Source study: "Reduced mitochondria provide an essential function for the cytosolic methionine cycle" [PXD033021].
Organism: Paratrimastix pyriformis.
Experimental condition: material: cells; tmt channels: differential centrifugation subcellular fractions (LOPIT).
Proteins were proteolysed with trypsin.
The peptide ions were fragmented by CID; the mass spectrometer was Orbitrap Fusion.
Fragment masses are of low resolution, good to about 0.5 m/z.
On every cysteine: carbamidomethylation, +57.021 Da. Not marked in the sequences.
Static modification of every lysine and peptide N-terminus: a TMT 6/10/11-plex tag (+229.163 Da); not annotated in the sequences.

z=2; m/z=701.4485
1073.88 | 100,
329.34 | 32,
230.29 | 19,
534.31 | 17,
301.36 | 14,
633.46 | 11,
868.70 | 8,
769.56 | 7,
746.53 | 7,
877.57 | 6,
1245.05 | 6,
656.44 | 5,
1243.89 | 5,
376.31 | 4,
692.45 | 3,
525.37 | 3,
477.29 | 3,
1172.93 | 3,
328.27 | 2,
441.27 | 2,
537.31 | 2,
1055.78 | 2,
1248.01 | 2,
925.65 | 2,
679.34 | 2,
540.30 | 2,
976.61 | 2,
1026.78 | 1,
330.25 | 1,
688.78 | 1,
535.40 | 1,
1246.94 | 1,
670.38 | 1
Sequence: VPVMLVGTK, probability 99%
Modifications: only the fixed ones | Monoisotopic mass: 1400.8831 Da | Explained intensity: 82% | Bonds covered: 7 of 8 | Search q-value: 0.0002 | Protein's organism: Paratrimastix pyriformis | Order not shown by the fragments: P2-V3
Annotation:
a1 301.36
b1 329.34
y1 376.31
y2 477.29
b3 525.37
y3 534.31
y3 iso1 535.40
y8^2 537.31
y4 633.46
b4 656.44
precursor-H2O^2 692.45
y5 746.53
b5 769.56
b6 868.70
y6 877.57
b7 925.65
y8-H2O 1055.78
y8 1073.88